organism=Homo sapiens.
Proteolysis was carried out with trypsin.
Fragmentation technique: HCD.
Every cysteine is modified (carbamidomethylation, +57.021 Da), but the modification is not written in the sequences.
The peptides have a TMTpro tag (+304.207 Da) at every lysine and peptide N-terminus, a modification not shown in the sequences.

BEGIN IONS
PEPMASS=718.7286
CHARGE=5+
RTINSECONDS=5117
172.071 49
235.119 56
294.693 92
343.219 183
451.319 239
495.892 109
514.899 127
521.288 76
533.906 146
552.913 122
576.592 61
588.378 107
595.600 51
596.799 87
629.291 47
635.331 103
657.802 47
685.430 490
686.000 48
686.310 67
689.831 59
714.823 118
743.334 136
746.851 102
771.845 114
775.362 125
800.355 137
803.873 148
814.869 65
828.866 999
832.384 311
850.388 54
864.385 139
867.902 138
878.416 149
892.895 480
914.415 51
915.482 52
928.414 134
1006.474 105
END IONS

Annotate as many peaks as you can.
  451.319 y1
  588.378 y2
  294.693 y2++
  685.430 y3
  343.219 y3++
  915.482 y5
  596.799 y7++
  689.831 y9++
  746.851 y11++
  775.362 y12++
  803.873 y13++
  832.384 y14++
  867.902 y15++
  521.288 b2
  635.331 b3
  878.416 b6
  1006.474 b7
  629.291 b10++
  657.802 b11++
  686.310 b12++
  714.823 b13++
  743.334 b14++
  771.845 b15++
  800.355 b16++
  828.866 b17++
  864.385 b18++
  892.895 b19++
  928.414 b20++
  172.071 internal GGG
  235.119 internal PH

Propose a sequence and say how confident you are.
TDNAGDQHGGGGGGGGGAGAAGGGGGGENYDDPHK (99%)

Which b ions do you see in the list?
b2, b3, b6, b7, b10, b11, b12, b13, b14, b15, b16, b17, b18, b19 and b20.

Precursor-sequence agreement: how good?
The m/z calculates to 718.7292, so the error is -0.8 ppm.

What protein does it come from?
Heterogeneous nuclear ribonucleoprotein L (HNRNPL, P14866), residues 63 to 97.

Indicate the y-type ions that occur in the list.
y1, y2, y3, y5, y7, y9, y11, y12, y13, y14 and y15.